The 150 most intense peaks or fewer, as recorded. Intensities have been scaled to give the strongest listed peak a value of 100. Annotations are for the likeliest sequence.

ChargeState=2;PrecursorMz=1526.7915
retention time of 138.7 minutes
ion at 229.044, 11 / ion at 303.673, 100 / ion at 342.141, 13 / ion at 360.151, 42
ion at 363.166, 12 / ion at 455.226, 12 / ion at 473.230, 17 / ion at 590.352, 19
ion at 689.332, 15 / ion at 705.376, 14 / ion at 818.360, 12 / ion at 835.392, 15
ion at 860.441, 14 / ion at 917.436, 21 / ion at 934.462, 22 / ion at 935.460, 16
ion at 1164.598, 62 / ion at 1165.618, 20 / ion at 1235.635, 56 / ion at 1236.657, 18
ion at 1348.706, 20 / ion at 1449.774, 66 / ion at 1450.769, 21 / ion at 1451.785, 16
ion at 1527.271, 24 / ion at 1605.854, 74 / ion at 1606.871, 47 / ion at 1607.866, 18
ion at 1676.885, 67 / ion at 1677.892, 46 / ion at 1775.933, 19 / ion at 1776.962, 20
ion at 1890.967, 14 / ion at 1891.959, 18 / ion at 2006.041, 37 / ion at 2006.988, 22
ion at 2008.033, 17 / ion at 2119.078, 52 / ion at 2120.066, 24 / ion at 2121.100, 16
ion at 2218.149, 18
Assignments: y5 (590.35) | y6 +D (705.38) | y11 (1164.60) | y12 +A (1235.64) | y13 +L (1348.71) | y14 +T (1449.77) | y16 +GV (1605.85) | y17 +A (1676.89) | y18 +V (1775.93) | y19 +D (1890.97) | y20 +D (2006.04) | y21 +I (2119.08) | y22 +V (2218.15) | b4 (360.15) | b5 +I (473.23) | b8 +YAQ (835.39) | b9 +V (934.46) | b4-H2O (342.14) | b5-H2O (455.23) | b7-H2O (689.33) | b8-NH3 (818.36) | b9-NH3 (917.44) | b9 isotope (935.46) | y14 isotope (1450.77) | y14 2nd isotope (1451.79) | y16 isotope (1606.87) | y16 2nd isotope (1607.87) | y17 isotope (1677.89) | y19 isotope (1891.96) | y21 isotope (2120.07)
Match: SNTGIYAQVIDDVAGVTLASASTLDKEVSK
Confidence: good, 90%
Precursor error: +2.4 ppm | Intensity explained: 76% | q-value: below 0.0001 | Protein match: Large ribosomal subunit protein uL18 (rplR, Q8DS29) | Location: 36-65 | Taxon: Streptococcus mutans | Measured neutral mass: 3051.568 Da | Residues the ladder does not order: S1-G4, Y6-Q8, G15-V16, S20-L24, K26-K30

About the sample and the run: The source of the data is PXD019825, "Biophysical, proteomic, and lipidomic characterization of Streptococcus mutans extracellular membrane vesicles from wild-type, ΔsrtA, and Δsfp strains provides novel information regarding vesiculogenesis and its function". Derived from Streptococcus mutans serotype C. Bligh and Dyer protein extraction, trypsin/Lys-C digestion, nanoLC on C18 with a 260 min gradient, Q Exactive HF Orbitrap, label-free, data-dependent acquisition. Proteolysis was carried out with trypsin. Mass spectrometer: Q Exactive HF.